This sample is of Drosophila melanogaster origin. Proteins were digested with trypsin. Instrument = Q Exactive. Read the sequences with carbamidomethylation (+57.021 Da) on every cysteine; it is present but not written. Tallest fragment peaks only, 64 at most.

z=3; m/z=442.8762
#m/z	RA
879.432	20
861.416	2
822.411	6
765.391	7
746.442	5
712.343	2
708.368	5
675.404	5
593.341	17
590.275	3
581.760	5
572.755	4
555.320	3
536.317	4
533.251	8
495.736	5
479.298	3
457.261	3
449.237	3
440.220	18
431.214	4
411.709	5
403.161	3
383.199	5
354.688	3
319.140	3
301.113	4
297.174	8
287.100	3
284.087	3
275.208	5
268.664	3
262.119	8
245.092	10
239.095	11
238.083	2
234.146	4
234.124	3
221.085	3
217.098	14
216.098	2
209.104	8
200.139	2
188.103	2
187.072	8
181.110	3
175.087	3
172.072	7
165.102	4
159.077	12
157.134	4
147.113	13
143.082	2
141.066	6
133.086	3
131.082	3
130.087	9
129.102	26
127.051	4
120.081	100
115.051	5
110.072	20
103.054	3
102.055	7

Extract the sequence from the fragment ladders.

Precursor (3+) at m/z 442.8762: neutral mass 1325.607 Da.

From the C-terminus, the y series, with water plus one proton (19.018) as its origin:
y1 147.113: +128.095 = K
y2 275.208: +128.095 = K
y4 479.298: +204.090 = a gap consistent with F + G
y5 536.317: +57.019 = G
y6 593.341: +57.024 = G
y7 708.368: +115.027 = D
y8 765.391: +57.023 = G
y9 822.411: +57.020 = G
y10 879.432: +57.021 = G
The whole peptide (MH+) lies 447.18 above the last y ion, matching an open gap

b series, read from the N-terminus, beginning at a proton (1.007):
b2 262.119: +261.112 = a gap consistent with F + N
b3 319.140: +57.021 = G

Across the two ladders, b 319.140 to the complement of y 879.432: 129.05 = E

Partial sequence: <gap 261.112>GEGGGDGG<gap 204.090>KK.

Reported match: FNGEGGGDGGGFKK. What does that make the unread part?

FN accounts for the 261.112 gap (calc. 261.111).
GF accounts for the 204.090 gap (calc. 204.090).
Total: 1325.600 Da calculated, 1325.607 Da from the precursor.

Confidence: 0.99
Identified fragments: 102.055 is E immonium, 115.051 is GG internal, 120.081 is F immonium, 129.102 is y1-H2O, 130.087 is y1-NH3, 147.113 is y1, 159.077 is GE-CO internal, 172.072 is NG internal, 187.072 is GE internal, 234.124 is a2, 245.092 is b2-NH3, 262.119 is b2, 268.664 is y5++, 275.208 is y2, 287.100 is GGGD internal, 297.174 is y6++, 301.113 is NGE internal, 319.140 is b3, 354.688 is y7++, 383.199 is y8++, 411.709 is y9++, 431.214 is y10-H2O++, 440.220 is y10++, 479.298 is y4, 495.736 is y11-H2O++, 533.251 is y12++, 536.317 is y5, 590.275 is y13++, 593.341 is y6, 708.368 is y7, 765.391 is y8, 822.411 is y9, 861.416 is y10-H2O, 879.432 is y10